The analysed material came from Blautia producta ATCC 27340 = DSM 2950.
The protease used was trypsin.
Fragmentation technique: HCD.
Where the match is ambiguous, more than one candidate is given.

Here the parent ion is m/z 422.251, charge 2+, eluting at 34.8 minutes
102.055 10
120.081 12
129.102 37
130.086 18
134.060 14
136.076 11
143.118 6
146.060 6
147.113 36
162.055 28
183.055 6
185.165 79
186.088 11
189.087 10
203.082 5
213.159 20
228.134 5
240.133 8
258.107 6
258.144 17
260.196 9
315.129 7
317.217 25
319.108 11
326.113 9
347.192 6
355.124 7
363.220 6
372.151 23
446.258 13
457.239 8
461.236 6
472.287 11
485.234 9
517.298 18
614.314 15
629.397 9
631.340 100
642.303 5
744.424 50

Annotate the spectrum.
[(147.11, "y1"), (260.20, "y2"), (317.22, "y3"), (446.26, "y4"), (517.30, "y5"), (631.34, "y6"), (744.42, "y7"), (213.16, "b2"), (129.10, "y1-H2O"), (130.09, "y1-NH3"), (614.31, "y6-NH3"), (185.17, "a2"), (186.09, "internal NA"), (228.13, "internal LN"), (258.11, "internal AEG"), (315.13, "internal NAE"), (372.15, "internal NAEG"), (102.06, "imm E")]

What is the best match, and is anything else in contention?
1. VLNAEGIK: 0.99

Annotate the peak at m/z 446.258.
The signal at m/z 446.258 corresponds to y4, namely the last 4 residues (EGIK), charge 1+.

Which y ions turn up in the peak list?
y1, y2, y3, y4, y5, y6 and y7.

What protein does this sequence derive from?
Probable transaldolase (fsa, A0ABX6JAT6), residues 98 to 105.